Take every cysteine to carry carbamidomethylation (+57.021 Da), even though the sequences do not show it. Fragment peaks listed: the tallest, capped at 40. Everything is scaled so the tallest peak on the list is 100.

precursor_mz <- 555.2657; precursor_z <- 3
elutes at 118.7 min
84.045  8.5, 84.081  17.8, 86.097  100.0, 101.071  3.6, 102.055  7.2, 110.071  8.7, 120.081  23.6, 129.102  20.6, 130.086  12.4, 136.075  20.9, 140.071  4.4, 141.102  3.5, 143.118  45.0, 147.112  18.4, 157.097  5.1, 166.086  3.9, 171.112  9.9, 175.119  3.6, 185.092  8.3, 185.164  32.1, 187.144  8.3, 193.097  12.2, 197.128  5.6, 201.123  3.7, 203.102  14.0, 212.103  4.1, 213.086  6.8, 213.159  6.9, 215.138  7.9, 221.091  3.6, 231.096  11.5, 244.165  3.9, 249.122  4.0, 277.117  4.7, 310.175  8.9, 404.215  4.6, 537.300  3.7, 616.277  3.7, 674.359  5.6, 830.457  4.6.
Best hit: VIGYFEGDESKEYK
P(correct): 90%
PTMs: none | Error: -1.5 ppm | Matched intensity: 74% | Protein: Calsequestrin (TRIADDRAFT_56011, B3RTQ7) | Neutral mass: 1662.775 Da | Stretches of unproven order: V1-I2, G3-Y4, F5-E12
Peak labels: 84.05 = immonium E-H2O; 84.08 = immonium K-NH3; 86.10 = immonium L/I; 102.06 = immonium E; 120.08 = immonium F; 129.10 = y1-H2O; 130.09 = y1-NH3; 136.08 = immonium Y; 143.12 = int IG-CO; 147.11 = y1; 171.11 = int IG; 185.16 = a2; 193.10 = int GY-CO; 213.16 = b2; 221.09 = int GY; 249.12 = int FE-CO; 277.12 = int FE; 310.18 = y2; 616.28 = y10 2+

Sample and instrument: Source organism: Trichoplax sp. H2. Recorded for this sample: material: whole animals. The digesting enzyme was trypsin. Spectra were recorded on Q Exactive using HCD fragmentation.